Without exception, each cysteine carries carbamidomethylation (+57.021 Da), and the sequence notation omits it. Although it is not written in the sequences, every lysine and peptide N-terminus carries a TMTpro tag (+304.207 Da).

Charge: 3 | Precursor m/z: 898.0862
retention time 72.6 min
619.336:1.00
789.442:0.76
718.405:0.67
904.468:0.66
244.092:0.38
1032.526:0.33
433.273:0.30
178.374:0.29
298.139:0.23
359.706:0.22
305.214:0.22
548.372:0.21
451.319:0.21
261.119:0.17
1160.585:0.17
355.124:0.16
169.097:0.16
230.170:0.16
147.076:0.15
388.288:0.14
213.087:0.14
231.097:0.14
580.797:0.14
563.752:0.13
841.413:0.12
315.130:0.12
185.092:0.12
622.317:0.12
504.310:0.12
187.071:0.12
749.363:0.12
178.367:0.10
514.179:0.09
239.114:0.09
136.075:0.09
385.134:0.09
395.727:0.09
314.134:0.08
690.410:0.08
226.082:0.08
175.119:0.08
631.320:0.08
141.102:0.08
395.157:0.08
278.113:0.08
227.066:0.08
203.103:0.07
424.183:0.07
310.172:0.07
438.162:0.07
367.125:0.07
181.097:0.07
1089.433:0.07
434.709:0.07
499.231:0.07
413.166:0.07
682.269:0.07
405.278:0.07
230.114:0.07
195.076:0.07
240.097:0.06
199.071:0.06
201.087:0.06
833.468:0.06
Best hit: QADVADQQTTELPAENGETENQ
P(correct): 0.90
Competing matches: none found
Formula: C103[13C]7H175N29[15N]2O47 | Protein: Non-histone chromosomal protein HMG-14 (Hmgn1, P18608) | Protein positions: 62-83 | Protein's organism: Mus musculus | Neutral mass: 2691.237 Da | Peptide ends: one end was not made by the enzyme
Assigned peaks: 147.076 -> y1 | 261.119 -> y2 | 433.273 -> b1 | 504.310 -> b2 | 619.336 -> b3 | 718.405 -> b4 | 789.442 -> b5 | 904.468 -> b6 | 1032.526 -> b7 | 1160.585 -> b8 | 244.092 -> y2-NH3 | 405.278 -> a1 | 690.410 -> a4 | 141.102 -> int PA-CO | 169.097 -> int PA | 185.092 -> int TT-H2O | 187.071 -> int AD | 201.087 -> int AE | 203.103 -> int TT | 213.087 -> int TE-H2O | 230.114 -> int QT | 231.097 -> int TE | 298.139 -> int PAE | 315.130 -> int ADQ | 305.214 -> cleaved tag

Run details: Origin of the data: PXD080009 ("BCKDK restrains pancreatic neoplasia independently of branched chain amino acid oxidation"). Organism of origin: Mus musculus. The protein sample was treated with trypsin for digestion. Instrument = Orbitrap Fusion Lumos; fragmentation = HCD.